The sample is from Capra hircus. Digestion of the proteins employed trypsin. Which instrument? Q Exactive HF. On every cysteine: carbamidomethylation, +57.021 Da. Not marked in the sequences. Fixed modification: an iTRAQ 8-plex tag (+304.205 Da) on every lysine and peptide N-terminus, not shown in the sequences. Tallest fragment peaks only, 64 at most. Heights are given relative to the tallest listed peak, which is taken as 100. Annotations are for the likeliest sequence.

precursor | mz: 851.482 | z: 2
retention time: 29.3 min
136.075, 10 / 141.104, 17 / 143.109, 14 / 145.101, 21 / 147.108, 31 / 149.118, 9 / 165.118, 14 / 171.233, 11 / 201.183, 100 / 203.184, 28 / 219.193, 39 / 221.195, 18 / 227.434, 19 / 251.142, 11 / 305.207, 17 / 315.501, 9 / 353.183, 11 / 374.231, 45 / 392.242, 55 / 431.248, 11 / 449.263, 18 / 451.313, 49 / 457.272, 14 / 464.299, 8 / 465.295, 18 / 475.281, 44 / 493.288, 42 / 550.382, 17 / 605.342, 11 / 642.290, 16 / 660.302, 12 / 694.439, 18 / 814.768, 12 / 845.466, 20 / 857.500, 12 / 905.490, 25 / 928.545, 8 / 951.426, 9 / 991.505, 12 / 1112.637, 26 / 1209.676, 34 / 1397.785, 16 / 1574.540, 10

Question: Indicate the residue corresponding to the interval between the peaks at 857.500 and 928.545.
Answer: Measured gap 71.045 versus residue mass 71.037: a match to alanine (A).

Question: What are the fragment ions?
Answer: b(1) = 392.242 | y(1) = 451.313 | b(2)-H2O = 475.281 | b(2) = 493.288 | y(9) = 1209.676 | y(8) = 1112.637 | b(6) = 845.466 | y(4) = 694.439 | a(2) = 465.295 | y(2) = 550.382 | y(5) = 857.500 | internal PPSA = 353.183 | y(9)²⁺ = 605.342 | immonium Y = 136.075 | y(6) = 928.545

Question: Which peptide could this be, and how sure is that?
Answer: STPPSAYGSVK (prob. 99%)

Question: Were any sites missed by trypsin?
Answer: No missed sites.

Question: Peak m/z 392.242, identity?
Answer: That peak, m/z 392.242, is b(1): the first residue (S), charge 1+.

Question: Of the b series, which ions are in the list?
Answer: b1, b2 and b6.